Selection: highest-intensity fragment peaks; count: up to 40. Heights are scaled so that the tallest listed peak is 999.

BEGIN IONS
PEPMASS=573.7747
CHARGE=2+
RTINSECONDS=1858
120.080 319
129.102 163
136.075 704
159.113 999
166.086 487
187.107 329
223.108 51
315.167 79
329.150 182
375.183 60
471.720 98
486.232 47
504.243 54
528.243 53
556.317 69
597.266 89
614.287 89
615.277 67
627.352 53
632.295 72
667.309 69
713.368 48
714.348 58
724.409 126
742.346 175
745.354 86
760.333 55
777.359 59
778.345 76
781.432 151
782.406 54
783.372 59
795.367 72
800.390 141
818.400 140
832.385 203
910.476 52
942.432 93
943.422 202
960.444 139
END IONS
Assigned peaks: 166.086 is y1 +F; 329.150 is y2 +Y; 745.354 is y6; 832.385 is y7 +S; 960.444 is y8 +Q; 187.107 is b2 +SV; 315.167 is b3 +Q; 818.400 is b8; 942.432 is y8-H2O; 943.422 is y8-NH3; 471.720 is y8-H2O++; 714.348 is b7-NH3; 800.390 is b8-H2O; 159.113 is a2; 120.080 is F immonium; 136.075 is Y immonium
Proposed peptide: SVQSKNSSYF
P(correct): 99%
Calculated mass: 1145.5353 Da; Share of listed intensity explained: 70%; Cleavages seen: 5 of 9; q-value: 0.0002; Taxon: Homo sapiens

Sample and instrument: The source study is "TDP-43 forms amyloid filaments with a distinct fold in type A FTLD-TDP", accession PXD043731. Sample species: Homo sapiens. The proteins underwent chymotrypsin digestion. Which instrument and fragmentation? Orbitrap Eclipse and HCD.